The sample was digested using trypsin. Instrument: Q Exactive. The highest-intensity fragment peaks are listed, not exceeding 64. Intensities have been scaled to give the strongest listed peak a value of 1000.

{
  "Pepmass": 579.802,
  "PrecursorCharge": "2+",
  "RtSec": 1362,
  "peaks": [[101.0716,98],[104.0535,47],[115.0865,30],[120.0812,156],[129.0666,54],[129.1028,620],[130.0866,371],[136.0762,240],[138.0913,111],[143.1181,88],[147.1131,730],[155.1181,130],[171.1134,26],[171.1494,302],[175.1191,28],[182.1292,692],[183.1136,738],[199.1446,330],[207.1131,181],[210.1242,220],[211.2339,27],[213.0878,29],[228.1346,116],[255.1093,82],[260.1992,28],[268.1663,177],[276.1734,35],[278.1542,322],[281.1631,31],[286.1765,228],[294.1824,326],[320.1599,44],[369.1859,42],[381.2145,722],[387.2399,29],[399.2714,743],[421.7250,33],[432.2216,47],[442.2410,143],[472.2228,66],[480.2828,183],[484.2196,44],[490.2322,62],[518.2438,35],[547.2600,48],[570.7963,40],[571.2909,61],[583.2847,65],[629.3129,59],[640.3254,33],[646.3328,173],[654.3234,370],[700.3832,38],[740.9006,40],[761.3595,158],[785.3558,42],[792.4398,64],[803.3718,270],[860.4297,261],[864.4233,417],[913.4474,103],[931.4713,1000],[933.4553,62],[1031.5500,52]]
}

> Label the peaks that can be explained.
147.1131 → y1
278.1542 → y2
490.2322 → y4
646.3328 → y5
761.3595 → y6
860.4297 → y7
931.4713 → y8
228.1346 → b2
129.1028 → y1-H2O
130.0866 → y1-NH3
472.2228 → y4-H2O
629.3129 → y5-NH3
913.4474 → y8-H2O
210.1242 → b2-H2O
281.1631 → b3-H2O
381.2145 → b4-NH3
864.4233 → b8-NH3
432.2216 → b8-H2O++
101.0716 → a1
570.7963 → precursor-H2O++
571.2909 → precursor-NH3++
143.1181 → int(VA-CO)
171.1134 → int(VA)
213.0878 → int(PD)
369.1859 → int(DRP)
442.2410 → int(AVDR)
104.0535 → immonium M

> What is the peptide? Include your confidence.
QVAVDRPDMK, probability 99%

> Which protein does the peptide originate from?
ATP-dependent zinc metalloprotease FtsH (ftsH, A0AA87TEG4, Treponema medium), residues 373 to 382.

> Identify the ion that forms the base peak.
mz=931.4713; ion=y8; description=the last 8 residues (AVDRPDMK), charge 1+